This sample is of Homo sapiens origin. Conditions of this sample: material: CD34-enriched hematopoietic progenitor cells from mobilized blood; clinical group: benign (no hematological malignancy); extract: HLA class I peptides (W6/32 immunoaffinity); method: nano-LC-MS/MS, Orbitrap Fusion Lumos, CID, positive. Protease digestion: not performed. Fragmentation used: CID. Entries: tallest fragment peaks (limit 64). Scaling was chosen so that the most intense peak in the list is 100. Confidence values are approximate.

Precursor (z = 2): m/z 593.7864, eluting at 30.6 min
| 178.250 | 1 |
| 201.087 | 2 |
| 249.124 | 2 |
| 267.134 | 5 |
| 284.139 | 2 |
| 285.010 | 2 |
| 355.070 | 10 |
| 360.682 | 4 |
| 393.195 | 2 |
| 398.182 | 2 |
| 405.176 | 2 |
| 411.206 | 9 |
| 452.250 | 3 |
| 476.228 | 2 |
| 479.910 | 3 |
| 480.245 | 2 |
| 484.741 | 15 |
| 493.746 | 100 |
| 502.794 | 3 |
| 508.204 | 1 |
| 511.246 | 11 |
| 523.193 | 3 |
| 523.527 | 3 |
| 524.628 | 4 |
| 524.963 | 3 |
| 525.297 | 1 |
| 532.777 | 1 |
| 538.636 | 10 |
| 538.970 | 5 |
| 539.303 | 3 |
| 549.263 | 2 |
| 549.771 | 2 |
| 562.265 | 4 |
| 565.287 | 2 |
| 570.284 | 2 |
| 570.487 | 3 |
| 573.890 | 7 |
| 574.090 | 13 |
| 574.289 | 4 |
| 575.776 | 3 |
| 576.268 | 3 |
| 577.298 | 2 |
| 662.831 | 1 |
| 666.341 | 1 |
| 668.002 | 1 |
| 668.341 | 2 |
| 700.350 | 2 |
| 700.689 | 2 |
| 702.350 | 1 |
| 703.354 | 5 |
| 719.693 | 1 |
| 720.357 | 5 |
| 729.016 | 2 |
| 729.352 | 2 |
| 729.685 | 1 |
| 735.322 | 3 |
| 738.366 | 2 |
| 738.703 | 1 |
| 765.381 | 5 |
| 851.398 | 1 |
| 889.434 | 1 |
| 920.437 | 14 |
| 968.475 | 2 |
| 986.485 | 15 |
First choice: AEPWNHGKTF
Conf.: secure
Modifications: none
Formula: C55H75N15O15
Theoretical neutral mass: 1185.5567 Da
Precursor error: +1.3 ppm
Protein: Immunoglobulin heavy constant alpha 1 (IGHA1, P01876)
Taxon: Homo sapiens
Residues whose order the peaks leave open: A1-E2, N5-H6, G7-K8
Identified fragments: 201.087 [b2]; 249.124 [y2-H2O]; 267.134 [y2]; 284.139 [PW internal]; 398.182 [PWN internal]; 452.250 [y4]; 484.741 [y8-H2O++]; 493.746 [y8++]; 511.246 [b9++]; 549.263 [y9-H2O++]; 703.354 [y6]; 720.357 [PWNHGK internal]; 735.322 [b6]; 889.434 [y7]; 920.437 [b8]; 968.475 [y8-H2O]; 986.485 [y8]